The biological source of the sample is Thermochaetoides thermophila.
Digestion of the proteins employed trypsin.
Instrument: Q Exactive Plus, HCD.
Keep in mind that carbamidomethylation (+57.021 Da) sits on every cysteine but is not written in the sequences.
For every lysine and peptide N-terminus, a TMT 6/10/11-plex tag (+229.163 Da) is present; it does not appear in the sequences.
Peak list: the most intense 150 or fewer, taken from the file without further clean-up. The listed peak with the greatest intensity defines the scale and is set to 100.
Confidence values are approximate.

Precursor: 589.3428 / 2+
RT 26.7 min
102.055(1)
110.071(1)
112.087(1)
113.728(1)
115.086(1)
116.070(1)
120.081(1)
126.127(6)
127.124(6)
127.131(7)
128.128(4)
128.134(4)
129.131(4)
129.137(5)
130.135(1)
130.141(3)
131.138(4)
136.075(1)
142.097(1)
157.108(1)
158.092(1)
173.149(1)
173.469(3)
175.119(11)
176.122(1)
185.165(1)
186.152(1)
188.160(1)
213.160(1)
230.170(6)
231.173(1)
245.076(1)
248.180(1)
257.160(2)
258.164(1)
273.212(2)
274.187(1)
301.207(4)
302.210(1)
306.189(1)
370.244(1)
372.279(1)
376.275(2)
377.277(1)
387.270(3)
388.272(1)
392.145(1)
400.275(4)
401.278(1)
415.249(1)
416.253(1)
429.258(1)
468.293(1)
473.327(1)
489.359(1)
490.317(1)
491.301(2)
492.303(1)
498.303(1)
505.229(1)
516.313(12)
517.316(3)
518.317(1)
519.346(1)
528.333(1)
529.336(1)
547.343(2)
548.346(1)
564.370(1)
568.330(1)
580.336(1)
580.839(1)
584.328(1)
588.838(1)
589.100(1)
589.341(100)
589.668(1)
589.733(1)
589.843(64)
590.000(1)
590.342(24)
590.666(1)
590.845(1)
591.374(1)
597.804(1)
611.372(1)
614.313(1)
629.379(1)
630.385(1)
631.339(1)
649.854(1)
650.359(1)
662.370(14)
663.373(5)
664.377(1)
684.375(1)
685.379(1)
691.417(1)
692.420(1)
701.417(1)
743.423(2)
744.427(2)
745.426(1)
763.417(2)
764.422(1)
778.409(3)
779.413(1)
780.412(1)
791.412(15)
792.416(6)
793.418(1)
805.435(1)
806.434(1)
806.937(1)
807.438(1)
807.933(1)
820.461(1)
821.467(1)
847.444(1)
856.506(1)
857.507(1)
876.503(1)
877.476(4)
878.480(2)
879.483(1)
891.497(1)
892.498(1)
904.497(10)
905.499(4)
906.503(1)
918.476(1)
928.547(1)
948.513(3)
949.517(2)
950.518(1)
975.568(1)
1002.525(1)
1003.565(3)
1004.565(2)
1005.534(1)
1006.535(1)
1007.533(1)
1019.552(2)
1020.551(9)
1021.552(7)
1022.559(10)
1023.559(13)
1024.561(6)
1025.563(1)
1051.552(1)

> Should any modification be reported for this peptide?
The answer is no.

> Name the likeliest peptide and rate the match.
* AVFDELVR: very strong, 99%

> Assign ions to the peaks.
102.055: imm(E), 112.087: imm(R-NH3), 120.081: imm(F), 126.127: reporter ion, 127.124: reporter ion, 127.131: reporter ion, 128.128: reporter ion, 128.134: reporter ion, 129.131: reporter ion, 129.137: reporter ion, 130.135: reporter ion, 130.141: reporter ion, 131.138: reporter ion, 157.108: y1-H2O, 158.092: y1-NH3, 175.119: y1, 176.122: y1+i, 185.165: int LV-CO, 213.160: int LV, 230.170: intact tag, 231.173: intact tag+i, 245.076: int DE, 257.160: y2-NH3, 258.164: y2-NH3+i, 273.212: a1, 274.187: y2, 301.207: b1, 302.210: b1+i, 370.244: y3-NH3, 372.279: a2, 387.270: y3, 388.272: y3+i, 392.145: int FDE, 400.275: b2, 401.278: b2+i, 498.303: y4-H2O, 505.229: int FDEL, 516.313: y4, 517.316: y4+i, 518.317: y4+2i, 519.346: a3, 529.336: b3-H2O, 547.343: b3, 548.346: b3+i, 580.336: parent-H2O^2, 580.839: parent-H2O^2+i, 589.341: parent^2, 589.843: parent^2+i, 590.342: parent^2+2i, 590.845: parent^2+3i, 614.313: y5-NH3, 631.339: y5, 662.370: b4, 663.373: b4+i, 664.377: b4+2i, 763.417: a5, 764.422: a5+i, 778.409: y6, 779.413: y6+i, 780.412: y6+2i, 791.412: b5, 792.416: b5+i, 793.418: b5+2i, 876.503: a6, 877.476: y7, 878.480: y7+i, 879.483: y7+2i, 904.497: b6, 905.499: b6+i, 906.503: b6+2i, 975.568: a7, 1003.565: b7, 1004.565: b7+i

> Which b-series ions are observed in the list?
b1, b2, b3, b4, b5, b6 and b7.

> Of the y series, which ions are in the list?
y1, y2, y3, y4, y5, y6 and y7.

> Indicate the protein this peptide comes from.
Signal recognition particle 54 kDa protein (CTHT_0050420, G0SD15, Chaetomium thermophilum), residues 78 to 85.

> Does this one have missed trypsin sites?
No site was missed.